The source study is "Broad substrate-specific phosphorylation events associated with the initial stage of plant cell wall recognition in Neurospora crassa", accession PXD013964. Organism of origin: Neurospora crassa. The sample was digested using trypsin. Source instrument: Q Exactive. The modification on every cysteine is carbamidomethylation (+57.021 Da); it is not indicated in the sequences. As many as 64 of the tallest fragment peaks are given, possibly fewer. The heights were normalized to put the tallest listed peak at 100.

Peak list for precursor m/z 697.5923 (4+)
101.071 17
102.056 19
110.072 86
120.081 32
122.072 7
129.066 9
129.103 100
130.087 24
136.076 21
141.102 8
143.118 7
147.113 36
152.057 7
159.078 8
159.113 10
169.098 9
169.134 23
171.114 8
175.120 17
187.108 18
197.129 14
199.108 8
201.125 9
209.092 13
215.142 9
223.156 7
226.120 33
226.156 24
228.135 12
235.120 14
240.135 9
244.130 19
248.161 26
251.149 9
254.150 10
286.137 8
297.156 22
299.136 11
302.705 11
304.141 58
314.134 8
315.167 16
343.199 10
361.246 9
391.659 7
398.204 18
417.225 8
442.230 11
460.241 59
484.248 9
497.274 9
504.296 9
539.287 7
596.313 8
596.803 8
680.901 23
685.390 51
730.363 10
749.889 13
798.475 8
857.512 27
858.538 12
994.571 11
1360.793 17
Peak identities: y1 +K at 147.113, y4 +PSE at 460.241, y6 +PK at 685.390, y6++ at 343.199, y7 +L at 798.475, y14++ at 749.889, y1-H2O at 129.103, y1-NH3 at 130.087, y4-H2O at 442.230, b3-H3PO4 at 304.141, b4-H3PO4 at 417.225, PSE internal at 314.134, PKPSE internal at 539.287, imm(Q) at 101.071, imm(E) at 102.056, imm(H) at 110.072
Proposed peptide: S[Phospho]PHLAAQNGHPVPTSSAEQLPKPSEK
Probability correct: 0.90
Modifications: phosphorylation on S1
Calculated mass: 2786.3389 Da
Precursor error: +0.4 ppm
Bond coverage: 5 of 25
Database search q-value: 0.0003
From protein: non-specific serine/threonine protein kinase (stk-5, Q7SBJ1)
Protein positions: 33-58
Species: Neurospora crassa